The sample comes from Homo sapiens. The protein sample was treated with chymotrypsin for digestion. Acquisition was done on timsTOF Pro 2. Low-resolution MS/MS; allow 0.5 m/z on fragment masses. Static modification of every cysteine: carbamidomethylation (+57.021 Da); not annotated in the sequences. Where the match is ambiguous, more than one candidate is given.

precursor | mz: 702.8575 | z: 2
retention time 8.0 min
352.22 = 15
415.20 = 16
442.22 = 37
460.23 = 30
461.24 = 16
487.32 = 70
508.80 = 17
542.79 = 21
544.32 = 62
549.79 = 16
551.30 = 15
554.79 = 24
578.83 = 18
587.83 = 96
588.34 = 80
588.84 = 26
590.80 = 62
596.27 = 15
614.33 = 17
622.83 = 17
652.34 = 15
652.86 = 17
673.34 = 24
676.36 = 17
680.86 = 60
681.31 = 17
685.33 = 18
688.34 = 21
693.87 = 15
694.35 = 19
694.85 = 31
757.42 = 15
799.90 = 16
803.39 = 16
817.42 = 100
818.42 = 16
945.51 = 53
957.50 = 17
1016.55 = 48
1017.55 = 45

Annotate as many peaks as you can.
y5 at 487.32, y8 +NTD at 817.42, y9 +K at 945.51, y10 +A at 1016.55, y10^2 at 508.80, y11^2 +A at 544.32, y12^2 +S at 587.83, y13^2 +E at 652.34, b5 at 460.23, b6 +K at 588.34, b8 +NT at 803.39, b12^2 at 622.83, b5-H2O at 442.22, b7-NH3 or y7-H2O at 685.33, parent-H2O^2 at 693.87, y8 iso1 at 818.42

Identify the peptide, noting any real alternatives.
TESAAKNTDAVRAA (0.99)

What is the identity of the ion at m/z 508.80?
The peak at m/z 508.80 is the ion y10^2, which here means the last 10 residues (AKNTDAVRAA), charge 2+.